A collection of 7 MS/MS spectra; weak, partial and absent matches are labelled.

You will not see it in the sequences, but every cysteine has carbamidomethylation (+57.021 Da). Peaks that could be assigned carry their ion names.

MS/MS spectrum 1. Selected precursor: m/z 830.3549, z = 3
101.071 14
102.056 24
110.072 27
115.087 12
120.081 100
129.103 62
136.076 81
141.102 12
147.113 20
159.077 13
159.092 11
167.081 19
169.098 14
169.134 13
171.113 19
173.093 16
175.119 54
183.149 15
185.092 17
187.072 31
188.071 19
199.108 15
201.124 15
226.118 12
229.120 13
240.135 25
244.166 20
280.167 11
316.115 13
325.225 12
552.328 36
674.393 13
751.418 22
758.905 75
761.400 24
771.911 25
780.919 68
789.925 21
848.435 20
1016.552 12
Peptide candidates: no reliable match

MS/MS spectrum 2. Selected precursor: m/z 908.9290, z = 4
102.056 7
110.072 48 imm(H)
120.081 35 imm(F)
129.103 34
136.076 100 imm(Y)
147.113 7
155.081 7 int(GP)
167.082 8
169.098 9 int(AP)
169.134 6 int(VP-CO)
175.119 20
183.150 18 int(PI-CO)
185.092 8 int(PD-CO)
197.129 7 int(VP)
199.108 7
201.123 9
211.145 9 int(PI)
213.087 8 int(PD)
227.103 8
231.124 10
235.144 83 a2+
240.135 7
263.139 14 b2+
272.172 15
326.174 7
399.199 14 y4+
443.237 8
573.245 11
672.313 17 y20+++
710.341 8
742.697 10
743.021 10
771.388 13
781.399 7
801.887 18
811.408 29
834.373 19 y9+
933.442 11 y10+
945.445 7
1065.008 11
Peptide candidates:
1) YVPDDDASRAPYGPIKHPGDIGS(ph)PIVGSGSFHVGS with an M+1 precursor (35%)
2) YVPDDDAS(ph)RAPYGPIKHPGDIGSPIVGSGSFHVGS with an M+1 precursor (10%)
3) YVPDDDASRAPY(ph)GPIKHPGDIGSPIVGSGSFHVGS with an M+1 precursor (10%)
4) anything else (45%)
Localization is not certain.

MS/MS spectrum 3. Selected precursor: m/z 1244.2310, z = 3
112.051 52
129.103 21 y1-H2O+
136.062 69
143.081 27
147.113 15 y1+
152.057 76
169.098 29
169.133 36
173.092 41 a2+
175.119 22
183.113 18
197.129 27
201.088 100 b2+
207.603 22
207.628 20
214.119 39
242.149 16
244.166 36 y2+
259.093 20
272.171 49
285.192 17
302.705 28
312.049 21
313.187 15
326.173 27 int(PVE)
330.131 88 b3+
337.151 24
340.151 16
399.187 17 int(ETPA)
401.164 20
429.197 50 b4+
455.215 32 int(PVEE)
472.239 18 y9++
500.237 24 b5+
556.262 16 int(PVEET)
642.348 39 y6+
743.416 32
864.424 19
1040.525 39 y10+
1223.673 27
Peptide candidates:
1) AEEVAPVEETPATEEPAAKEEATET(ph)PAETPAETPK with an M+1 precursor (40%)
2) AEEVAPVEET(ph)PATEEPAAKEEATETPAETPAETPK with an M+1 precursor (30%)
3) AEEVAPVEETPATEEPAAKEEAT(ph)ETPAETPAETPK with an M+1 precursor (15%)
4) anything else (15%)
Localization is not certain.

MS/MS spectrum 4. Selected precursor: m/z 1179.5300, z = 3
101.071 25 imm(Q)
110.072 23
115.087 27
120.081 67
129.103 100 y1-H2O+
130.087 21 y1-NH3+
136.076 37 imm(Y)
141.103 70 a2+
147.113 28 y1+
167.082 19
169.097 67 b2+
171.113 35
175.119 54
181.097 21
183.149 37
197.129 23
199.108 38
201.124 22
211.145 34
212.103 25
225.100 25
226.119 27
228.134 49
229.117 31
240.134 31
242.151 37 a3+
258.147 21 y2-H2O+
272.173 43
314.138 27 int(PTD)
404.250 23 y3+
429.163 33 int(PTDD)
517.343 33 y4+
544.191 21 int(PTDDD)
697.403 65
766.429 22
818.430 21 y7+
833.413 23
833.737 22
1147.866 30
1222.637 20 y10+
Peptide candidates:
1) APTDDDESTTS(ph)DIEERLELDYQLGEDIKEK with an M+2 precursor (15%)
2) APTDDDES(ph)TTSDIEERLELDYQLGEDIKEK with an M+2 precursor (15%)
3) APT(ph)DDDESTTSDIEERLELDYQLGEDIKEK with an M+2 precursor (10%)
4) APTDDDEST(ph)TSDIEERLELDYQLGEDIKEK with an M+2 precursor (10%)
5) anything else (50%)
Localization is not certain.

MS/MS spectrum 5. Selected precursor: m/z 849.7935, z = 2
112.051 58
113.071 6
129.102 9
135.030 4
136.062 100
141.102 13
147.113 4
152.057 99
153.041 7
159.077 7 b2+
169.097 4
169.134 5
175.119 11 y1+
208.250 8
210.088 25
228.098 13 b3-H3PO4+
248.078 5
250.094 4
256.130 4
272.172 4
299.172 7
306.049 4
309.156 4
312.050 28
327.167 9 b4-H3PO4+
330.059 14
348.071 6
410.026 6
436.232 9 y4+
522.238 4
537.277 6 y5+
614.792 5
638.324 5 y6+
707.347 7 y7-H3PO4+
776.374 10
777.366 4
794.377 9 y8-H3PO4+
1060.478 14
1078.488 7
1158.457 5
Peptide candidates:
1) ASS(ph)VS(ph)SQSS(ph)TTGGFR (30%)
2) ASS(ph)VSS(ph)QSS(ph)TTGGFR (20%)
3) ASSVS(ph)S(ph)QSS(ph)TTGGFR (15%)
4) ASS(ph)VS(ph)SQS(ph)STTGGFR (5%)
5) anything else (30%)
Localization is not certain.

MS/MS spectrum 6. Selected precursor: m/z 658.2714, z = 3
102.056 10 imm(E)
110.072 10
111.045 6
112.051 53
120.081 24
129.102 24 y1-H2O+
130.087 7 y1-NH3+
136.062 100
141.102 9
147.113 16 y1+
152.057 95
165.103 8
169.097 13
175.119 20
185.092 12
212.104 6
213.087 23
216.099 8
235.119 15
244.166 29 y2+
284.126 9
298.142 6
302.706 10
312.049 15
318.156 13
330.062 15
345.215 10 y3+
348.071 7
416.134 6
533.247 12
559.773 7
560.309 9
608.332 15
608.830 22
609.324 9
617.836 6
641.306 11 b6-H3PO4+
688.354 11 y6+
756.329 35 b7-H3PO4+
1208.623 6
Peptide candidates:
1) S(ph)RNATEDPDAM(ox)EVDTPK with an M+1 precursor (55%)
2) SRNAT(ph)EDPDAM(ox)EVDTPK with an M+1 precursor (35%)
Localization is not certain.

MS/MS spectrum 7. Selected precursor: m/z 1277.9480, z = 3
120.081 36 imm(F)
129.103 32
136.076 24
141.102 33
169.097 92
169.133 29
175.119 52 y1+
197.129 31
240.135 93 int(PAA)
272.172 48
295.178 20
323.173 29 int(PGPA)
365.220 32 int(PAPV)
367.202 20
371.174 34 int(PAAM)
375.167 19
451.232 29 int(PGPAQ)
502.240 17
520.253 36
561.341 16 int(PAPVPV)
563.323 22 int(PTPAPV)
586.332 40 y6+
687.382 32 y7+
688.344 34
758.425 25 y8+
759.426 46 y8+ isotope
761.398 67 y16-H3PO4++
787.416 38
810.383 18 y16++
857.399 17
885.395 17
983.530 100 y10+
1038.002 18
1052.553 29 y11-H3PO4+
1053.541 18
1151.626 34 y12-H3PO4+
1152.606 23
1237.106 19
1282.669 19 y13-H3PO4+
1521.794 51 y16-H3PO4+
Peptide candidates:
1) FDGFT(ph)PTPAPVPVPGPAQSPAVPAAMVS(ph)PQATGSGPIR with an M+2 precursor (30%)
2) FDGFTPT(ph)PAPVPVPGPAQSPAVPAAMVS(ph)PQATGSGPIR with an M+2 precursor (20%)
3) FDGFTPTPAPVPVPGPAQS(ph)PAVPAAMVS(ph)PQATGSGPIR with an M+2 precursor (5%)
4) anything else (45%)
Localization is not certain.

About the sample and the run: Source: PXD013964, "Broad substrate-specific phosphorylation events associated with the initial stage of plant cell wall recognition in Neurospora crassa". Species of origin: Neurospora crassa. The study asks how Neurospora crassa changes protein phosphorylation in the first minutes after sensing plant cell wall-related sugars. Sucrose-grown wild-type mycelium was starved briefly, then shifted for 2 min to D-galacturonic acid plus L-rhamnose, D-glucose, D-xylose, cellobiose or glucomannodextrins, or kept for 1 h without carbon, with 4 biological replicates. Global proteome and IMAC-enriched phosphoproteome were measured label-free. Proteolytic enzyme: trypsin. The experiment used Q Exactive as its mass spectrometer.